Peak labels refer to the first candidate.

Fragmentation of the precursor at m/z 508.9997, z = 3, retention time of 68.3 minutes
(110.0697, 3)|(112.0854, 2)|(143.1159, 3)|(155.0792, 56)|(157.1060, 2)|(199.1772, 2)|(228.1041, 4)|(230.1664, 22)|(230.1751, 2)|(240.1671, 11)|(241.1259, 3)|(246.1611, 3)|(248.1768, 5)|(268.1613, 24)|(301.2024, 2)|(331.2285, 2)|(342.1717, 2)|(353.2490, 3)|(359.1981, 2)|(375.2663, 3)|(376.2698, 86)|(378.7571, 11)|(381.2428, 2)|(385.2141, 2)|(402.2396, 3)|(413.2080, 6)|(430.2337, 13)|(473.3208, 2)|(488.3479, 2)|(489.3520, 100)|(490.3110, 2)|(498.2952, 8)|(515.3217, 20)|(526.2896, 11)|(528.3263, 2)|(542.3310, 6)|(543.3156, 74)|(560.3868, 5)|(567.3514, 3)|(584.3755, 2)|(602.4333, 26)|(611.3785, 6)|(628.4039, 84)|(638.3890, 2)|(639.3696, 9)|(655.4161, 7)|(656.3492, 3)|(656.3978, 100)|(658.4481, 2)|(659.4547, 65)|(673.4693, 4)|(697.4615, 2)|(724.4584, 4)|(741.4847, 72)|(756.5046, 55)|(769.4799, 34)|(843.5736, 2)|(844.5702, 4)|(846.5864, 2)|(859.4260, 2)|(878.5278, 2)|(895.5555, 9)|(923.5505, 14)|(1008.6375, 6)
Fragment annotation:
* 376.2698 = y1
* 489.3520 = y2
* 602.4333 = y3
* 659.4547 = y4
* 756.5046 = y5
* 378.7571 = y5^2
* 359.1981 = b3
* 430.2337 = b4
* 543.3156 = b5
* 656.3978 = b6
* 769.4799 = b7
* 923.5505 = b9
* 241.1259 = b2-NH3
* 342.1717 = b3-NH3
* 413.2080 = b4-NH3
* 526.2896 = b5-NH3
* 638.3890 = b6-H2O
* 639.3696 = b6-NH3
* 402.2396 = a4
* 515.3217 = a5
* 628.4039 = a6
* 741.4847 = a7
* 895.5555 = a9
* 155.0792 = int. PG
* 268.1613 = int. LPG
* 381.2428 = int. LLPG
* 112.0854 = imm R-NH3
* 230.1664 = intact tag
Peptide call: RTTALLLPGIIK[TMT6plex] (99%)
Modifications: a TMT 6/10/11-plex tag on K12 | Formula: C68[13C]4H130N17[15N]O17 | Precursor mass error: -12.7 ppm | Bonds covered: 9 of 11 | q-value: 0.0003 | Species: Mus musculus | Measured neutral mass: 1523.977 Da

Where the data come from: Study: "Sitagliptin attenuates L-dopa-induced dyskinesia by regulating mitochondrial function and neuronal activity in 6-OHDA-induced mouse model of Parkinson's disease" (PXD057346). The sample comes from Mus musculus. Recorded for this sample: run type: fraction series; material: striatum; mixed conditions: vehicle + L-dopa and sitagliptin + L-dopa; fraction: fraction 01. Enzymatic digestion was performed using trypsin. Acquired on Orbitrap Exploris 240 with HCD.